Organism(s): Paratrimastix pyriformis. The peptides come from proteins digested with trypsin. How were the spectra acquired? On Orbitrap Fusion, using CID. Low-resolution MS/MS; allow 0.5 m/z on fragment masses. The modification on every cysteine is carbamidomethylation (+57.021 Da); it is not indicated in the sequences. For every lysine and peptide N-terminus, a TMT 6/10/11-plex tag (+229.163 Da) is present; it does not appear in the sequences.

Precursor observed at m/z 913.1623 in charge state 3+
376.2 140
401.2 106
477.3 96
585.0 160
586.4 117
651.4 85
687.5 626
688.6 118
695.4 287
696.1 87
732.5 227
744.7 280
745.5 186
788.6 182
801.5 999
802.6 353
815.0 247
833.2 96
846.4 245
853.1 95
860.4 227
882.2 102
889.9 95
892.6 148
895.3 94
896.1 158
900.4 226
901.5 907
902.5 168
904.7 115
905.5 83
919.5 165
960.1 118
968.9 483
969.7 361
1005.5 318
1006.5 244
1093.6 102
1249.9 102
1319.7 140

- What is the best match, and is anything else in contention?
  - ELLFTGDPSEAVSDFVNPLTK (almost certain)

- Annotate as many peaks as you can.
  {"376.2": "y1", "401.2": "y5++", "477.3": "y2", "687.5": "y4", "688.6": "y4 iso1", "695.4": "b11++", "732.5": "b4", "744.7": "b12++", "788.6": "b13++", "801.5": "y5", "802.6": "y5 iso1", "846.4": "b14++", "900.4": "y6", "919.5": "b15++", "960.1": "b16-H2O++", "968.9": "b16++", "1005.5": "b7", "1006.5": "b7 iso1", "1249.9": "y9"}

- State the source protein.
  Dynein axonemal light chain 1 (PAPYR_9209, A0ABQ8UBP7), residues 610 to 630.

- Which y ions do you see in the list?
  y1, y2, y4, y5, y6 and y9.